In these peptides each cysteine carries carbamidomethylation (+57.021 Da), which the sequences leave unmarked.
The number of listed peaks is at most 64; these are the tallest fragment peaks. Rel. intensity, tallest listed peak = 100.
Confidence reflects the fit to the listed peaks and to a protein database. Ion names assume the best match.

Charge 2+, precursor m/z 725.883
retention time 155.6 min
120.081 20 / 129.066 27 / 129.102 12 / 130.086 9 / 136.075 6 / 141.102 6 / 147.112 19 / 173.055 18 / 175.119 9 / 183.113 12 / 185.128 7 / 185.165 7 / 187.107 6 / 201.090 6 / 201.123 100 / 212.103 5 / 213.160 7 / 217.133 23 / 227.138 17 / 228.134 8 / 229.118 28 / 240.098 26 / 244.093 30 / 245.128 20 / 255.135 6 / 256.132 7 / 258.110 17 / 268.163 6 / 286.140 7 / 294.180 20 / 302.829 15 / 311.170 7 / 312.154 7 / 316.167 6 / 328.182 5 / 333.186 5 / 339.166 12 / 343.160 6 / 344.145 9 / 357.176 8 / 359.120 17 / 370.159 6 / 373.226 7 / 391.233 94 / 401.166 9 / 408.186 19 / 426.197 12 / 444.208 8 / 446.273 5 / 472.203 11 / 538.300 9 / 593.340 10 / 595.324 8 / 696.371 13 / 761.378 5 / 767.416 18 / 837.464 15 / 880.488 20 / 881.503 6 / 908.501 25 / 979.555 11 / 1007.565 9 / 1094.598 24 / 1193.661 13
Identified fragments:
y1	147.112
y2	294.180
y3	391.233
y4	538.300
y5	595.324
y6	696.371
y7	767.416
y8	880.488
y9	979.555
b2	229.118
b3	344.145
b4	401.166
b5	472.203
y1-H2O	129.102
y1-NH3	130.086
y3-H2O	373.226
a2	201.123
int. GA	129.066
int. DG	173.055
int. LA	185.128
int. VL-CO	185.165
int. VL	213.160
int. FP-CO	217.133
int. GAV	228.134
int. DGA	244.093
int. FP	245.128
int. LDG	286.140
int. DGAV	343.160
F immonium	120.081
Likeliest peptide: DLDGAVLATGFPFK
How sure: 0.99
Competing matches: none
PTMs: none
Formula: C68H103N15O20
Theoretical neutral mass: 1449.7504 Da
Intensity explained: 61%
Species: Proteus mirabilis
Order not shown by the fragments: D1-L2
Likely co-fragmented peptide: EQVSVALMFLTGR [z=2] - y1 175.119, b2 258.110, y3 333.186, b3 357.176, b4 444.208, y4 446.273, y5 593.340, y7 837.464, y8 908.501, y9 1007.565, y10 1094.598, y11 1193.661

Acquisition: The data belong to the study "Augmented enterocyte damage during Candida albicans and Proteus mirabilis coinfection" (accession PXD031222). Species listed for the study: Candida albicans and Proteus mirabilis HI4320. Protease used: trypsin. Which instrument? Q Exactive HF.